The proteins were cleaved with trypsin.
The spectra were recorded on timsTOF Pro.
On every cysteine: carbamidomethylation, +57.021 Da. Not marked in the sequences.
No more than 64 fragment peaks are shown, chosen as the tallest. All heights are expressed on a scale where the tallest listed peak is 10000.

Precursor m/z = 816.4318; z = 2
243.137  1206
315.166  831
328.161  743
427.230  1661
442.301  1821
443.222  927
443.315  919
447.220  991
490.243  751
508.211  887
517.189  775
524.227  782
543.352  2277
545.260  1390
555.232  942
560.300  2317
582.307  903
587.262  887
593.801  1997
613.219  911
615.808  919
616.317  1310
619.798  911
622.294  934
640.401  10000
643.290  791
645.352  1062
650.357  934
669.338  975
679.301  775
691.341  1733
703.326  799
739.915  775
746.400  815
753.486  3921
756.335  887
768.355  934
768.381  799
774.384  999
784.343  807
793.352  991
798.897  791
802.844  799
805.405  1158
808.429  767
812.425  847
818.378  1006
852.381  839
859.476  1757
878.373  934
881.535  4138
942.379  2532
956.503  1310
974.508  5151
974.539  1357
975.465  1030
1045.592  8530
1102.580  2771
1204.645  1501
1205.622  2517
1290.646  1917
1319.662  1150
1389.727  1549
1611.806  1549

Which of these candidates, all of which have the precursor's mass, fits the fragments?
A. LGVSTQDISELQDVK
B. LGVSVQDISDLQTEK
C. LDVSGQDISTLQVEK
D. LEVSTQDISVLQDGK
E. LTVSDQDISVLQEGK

LEVSTQDISVLQDGK, option D. Ion types: b and y; matched: 0 for A, 0 for B, 0 for C, 9 for D and 1 for E.

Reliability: very high, 99%
Explained peaks:
y4: 447.220
y5: 560.300
y7: 746.400
y8: 859.476
y9: 974.508
y10: 1102.580
y12: 1290.646
y13: 1389.727
b2: 243.137
y9-H2O: 956.503
y11-NH3²⁺: 593.801
b7-NH3: 756.335